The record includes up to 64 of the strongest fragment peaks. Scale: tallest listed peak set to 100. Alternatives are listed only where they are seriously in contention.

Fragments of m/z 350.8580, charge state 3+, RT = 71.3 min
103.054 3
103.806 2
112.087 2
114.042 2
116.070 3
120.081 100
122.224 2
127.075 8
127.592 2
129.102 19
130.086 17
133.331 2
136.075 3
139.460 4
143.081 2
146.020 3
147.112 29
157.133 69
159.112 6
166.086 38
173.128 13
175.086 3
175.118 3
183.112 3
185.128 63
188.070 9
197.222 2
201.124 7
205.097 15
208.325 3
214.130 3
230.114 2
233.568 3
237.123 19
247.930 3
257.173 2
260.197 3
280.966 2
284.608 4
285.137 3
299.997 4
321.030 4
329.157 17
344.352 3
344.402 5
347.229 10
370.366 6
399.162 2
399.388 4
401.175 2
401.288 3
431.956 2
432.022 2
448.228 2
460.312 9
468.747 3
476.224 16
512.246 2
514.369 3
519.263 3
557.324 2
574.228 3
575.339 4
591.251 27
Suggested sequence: RGDFDLSLK
How sure: very high, 99%
Modifications: none
Monoisotopic mass: 1049.5506 Da
Precursor error: +1.5 ppm
Share of listed intensity explained: 43%
Backbone bonds with an ion: 7 of 8
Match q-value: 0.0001
Protein match: Primer terminal protein (3, P03681)
Residues: 256-264
Order not fixed by the main ion series: R1-G2
Fragment annotation:
| m/z | ion |
|---|---|
| 120.081 | Imm-F |
| 147.112 | y1 |
| 591.251 | b5 |
| 129.102 | y1-18 |
| 329.157 | b3 |
| 130.086 | y1-17 |
| 476.224 | b4 |
| 347.229 | y3 |
| 460.312 | y4 |
| 575.339 | y5 |
| 214.130 | b2 |
| 260.197 | y2 |
| 574.228 | b5-17 |
| 557.324 | y5-18 |
| 448.228 | a4 |
| 112.087 | Imm-R-17 |

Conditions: Experimental condition: material: cell-free expression reaction (PURE system); time: 16 h at 37 °C; extract: tryptic digest. The digest was prepared with trypsin. Measurements were performed with Q Exactive as the instrument.